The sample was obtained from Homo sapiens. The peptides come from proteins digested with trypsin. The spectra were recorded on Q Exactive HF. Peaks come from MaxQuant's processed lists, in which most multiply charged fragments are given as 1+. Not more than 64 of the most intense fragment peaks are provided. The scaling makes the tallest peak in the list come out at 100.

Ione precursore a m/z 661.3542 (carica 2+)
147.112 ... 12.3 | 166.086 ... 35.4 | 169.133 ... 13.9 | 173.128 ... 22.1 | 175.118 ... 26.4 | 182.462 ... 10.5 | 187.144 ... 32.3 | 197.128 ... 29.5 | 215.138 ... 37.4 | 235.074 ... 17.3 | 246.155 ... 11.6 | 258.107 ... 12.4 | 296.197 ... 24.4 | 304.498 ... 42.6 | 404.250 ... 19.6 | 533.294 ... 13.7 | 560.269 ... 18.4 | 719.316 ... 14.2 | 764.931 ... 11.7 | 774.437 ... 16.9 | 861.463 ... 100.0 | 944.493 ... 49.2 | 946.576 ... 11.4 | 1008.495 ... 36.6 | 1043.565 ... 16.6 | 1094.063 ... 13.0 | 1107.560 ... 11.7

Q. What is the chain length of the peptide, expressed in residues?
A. Number of residues: 12.

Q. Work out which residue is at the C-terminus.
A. Residue: lysine (K).

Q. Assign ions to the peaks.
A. 147.112 y1, 404.250 y4, 533.294 y5, 774.437 y7, 861.463 y8, 1008.495 y9, 1107.560 y10, 215.138 b2, 1043.565 y10-CH4SO, 197.128 b2-H2O, 296.197 b3-H2O, 187.144 a2, 235.074 int(M[Oxidation]S), 258.107 int(QE)

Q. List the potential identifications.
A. LTVM[Oxidation]SLQESGLK (confident)

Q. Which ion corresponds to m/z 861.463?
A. m/z 861.463 is labelled y8, which refers to the last 8 residues (SLQESGLK), charge 1+.

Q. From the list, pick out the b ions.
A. b2.